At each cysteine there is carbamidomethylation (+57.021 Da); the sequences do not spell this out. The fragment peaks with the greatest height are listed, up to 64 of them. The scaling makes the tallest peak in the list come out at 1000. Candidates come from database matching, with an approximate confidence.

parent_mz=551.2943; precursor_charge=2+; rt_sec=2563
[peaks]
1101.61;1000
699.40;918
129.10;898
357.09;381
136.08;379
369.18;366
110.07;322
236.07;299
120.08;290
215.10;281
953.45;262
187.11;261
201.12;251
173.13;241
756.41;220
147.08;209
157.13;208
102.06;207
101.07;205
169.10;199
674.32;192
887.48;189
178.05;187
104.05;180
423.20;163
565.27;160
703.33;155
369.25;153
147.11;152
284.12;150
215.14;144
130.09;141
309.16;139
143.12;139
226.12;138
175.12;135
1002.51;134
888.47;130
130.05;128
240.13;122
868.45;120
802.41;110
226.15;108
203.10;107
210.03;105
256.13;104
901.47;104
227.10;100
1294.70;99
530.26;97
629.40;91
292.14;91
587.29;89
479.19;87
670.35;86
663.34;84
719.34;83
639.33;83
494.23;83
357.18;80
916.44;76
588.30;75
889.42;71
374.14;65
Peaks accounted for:
147.11 → y1 +K
699.40 → y7
887.48 → y9 +ST
1002.51 → y10 +D
215.10 → b2 +VD
129.10 → y1-H2O
130.09 → y1-NH3
201.12 → y2-NH3
284.12 → b3-H2O
187.11 → a2
Assignment: VDSTPGVDLAK
Probability: 90%
Mods: none
Elemental formula: C47H80N12O18
Bond coverage: 4 of 10
From protein: Keratin, type I cytoskeletal 19 (Krt19, P19001)
Residues whose order the peaks leave open: S3-T4, P5-A10

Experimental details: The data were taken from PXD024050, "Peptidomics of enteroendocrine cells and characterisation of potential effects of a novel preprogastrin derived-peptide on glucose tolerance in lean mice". The sample material stems from Mus musculus. Digestion: none; peptides measured without protease treatment. Instrument: Q Exactive.